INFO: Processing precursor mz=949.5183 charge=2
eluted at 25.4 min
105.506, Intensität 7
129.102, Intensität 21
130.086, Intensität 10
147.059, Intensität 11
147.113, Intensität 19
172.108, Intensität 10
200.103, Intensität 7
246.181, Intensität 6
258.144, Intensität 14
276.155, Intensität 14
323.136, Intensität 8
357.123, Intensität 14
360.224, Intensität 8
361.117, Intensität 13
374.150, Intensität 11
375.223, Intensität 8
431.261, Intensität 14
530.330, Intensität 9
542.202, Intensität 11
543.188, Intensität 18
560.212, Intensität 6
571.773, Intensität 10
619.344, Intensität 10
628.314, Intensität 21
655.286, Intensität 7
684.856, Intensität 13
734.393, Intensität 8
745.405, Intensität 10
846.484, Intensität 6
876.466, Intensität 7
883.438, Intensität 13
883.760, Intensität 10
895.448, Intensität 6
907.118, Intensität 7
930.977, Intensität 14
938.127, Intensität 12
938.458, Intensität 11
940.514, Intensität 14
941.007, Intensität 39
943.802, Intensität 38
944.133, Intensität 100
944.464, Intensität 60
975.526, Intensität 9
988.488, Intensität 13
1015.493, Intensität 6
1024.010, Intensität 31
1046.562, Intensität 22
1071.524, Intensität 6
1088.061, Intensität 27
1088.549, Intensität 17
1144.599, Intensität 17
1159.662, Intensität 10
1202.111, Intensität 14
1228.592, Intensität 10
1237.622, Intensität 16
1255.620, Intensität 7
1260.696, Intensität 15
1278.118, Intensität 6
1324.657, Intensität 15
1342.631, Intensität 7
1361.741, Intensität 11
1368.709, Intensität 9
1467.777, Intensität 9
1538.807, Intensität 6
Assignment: QLAC(+71.04)NAGREGALIVANVK
Estimated probability: 35%
Other candidates: something else, 65%
Fragment assignments: [(129.102, "y1-H2O"), (130.086, "y1-NH3"), (147.113, "y1"), (246.181, "y2"), (360.224, "y3"), (431.261, "y4"), (530.330, "y5"), (571.773, "b11++"), (628.314, "b12++"), (655.286, "b6-NH3"), (684.856, "b13++"), (734.393, "b14++"), (876.466, "b17++"), (940.514, "parent-H2O++"), (941.007, "parent-NH3++"), (1237.622, "b12-H2O"), (1255.620, "b12"), (1368.709, "b13"), (1467.777, "b14"), (1538.807, "b15")]

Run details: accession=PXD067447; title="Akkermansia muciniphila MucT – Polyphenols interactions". Sample: Akkermansia muciniphila ATCC BAA-835. Sample conditions: strain: MucT (ATCC BAA-835); material: cells; medium: basal medium; treatment: vehicle control; time: 21 h. Digestion of the proteins employed trypsin. The measurements used Orbitrap Exploris 480 as the mass spectrometer and HCD for fragmentation.